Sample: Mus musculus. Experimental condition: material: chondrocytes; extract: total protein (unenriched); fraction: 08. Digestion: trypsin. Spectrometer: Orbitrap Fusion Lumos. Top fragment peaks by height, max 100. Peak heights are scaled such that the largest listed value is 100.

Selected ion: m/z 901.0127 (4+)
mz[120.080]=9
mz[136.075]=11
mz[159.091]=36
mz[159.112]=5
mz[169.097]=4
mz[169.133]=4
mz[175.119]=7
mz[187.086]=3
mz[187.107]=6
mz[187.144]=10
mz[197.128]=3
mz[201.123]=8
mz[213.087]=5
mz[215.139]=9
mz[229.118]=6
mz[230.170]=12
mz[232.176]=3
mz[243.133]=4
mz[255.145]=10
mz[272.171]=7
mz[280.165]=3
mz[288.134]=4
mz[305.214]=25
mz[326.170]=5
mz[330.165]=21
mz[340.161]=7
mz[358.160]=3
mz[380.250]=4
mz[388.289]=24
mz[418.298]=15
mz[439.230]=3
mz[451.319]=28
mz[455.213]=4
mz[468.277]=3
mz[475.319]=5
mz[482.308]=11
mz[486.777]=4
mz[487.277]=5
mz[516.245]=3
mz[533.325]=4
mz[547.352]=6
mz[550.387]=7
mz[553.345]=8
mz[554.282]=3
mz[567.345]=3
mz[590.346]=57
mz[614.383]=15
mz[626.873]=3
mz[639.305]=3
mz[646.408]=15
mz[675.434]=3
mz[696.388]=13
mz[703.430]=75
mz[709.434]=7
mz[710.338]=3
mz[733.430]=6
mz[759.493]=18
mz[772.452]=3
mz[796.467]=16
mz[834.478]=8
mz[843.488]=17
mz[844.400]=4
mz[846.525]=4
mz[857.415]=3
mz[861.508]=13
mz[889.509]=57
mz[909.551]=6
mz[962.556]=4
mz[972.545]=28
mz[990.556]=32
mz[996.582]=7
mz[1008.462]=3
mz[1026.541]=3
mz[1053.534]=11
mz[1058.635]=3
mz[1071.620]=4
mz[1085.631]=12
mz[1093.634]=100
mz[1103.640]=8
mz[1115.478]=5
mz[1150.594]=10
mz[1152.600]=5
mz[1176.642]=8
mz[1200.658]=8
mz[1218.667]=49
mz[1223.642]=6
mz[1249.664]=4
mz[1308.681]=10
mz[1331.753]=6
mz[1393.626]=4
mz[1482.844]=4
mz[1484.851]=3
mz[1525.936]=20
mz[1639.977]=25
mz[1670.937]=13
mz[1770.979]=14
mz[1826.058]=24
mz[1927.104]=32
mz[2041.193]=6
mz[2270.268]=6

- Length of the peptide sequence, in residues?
  27 residues long.

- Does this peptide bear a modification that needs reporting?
  Reportable modification: yes; a TMTpro tag on the N-terminus and a TMTpro tag on K16.

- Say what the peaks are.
  175.119 y1 +R, 272.171 y2 +P, 482.308 y4 +PL, 553.345 y5 +A, 709.434 y7 +GV, 796.467 y8 +S, 909.551 y9 +L, 996.582 y10 +S, 1093.634 y11 +P, 1525.936 y12 +K(tmtpro), 1639.977 y13 +N, 1826.058 y14 +W, 1927.104 y15 +T, 2270.268 y18 +ETL, 418.298 b1 +(tmtpro)-L, 475.319 b2 +G, 590.346 b3 +D, 703.430 b4 +L, 889.509 b5 +W, 990.556 b6 +T, 1103.640 b7 +L, 1218.667 b8 +D, 1331.753 b9 +I, 255.145 y2-NH3, 972.545 b6-H2O, 1085.631 b7-H2O, 1200.658 b8-H2O, 675.434 a4, 861.508 a5, 962.556 a6, 169.097 internal AP, 187.144 internal TL-CO, 197.128 internal TL-H2O, 201.123 internal SL, 215.139 internal TL, 229.118 internal DL, 243.133 internal IE, 288.134 internal WT, 330.165 internal TLD, 358.160 internal DIE, 516.245 internal DLWT, 547.352 internal NK(tmtpro), 733.430 internal WNK(tmtpro), 834.478 internal TWNK(tmtpro), 159.091 W immonium, 305.214 tag ion

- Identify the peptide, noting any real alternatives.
  (tmtpro)-LGDLWTLDIETLTWNK(tmtpro)PSLSGVAPLPR [confident]
Another precursor seems to contribute: (tmtpro)-YMNSGPVVAMVWEGLNVVK(tmtpro) (3+), giving 451.319 y1, 550.387 y2, 857.415 b5, 1053.534 b7, 1152.600 b8, 1223.642 b9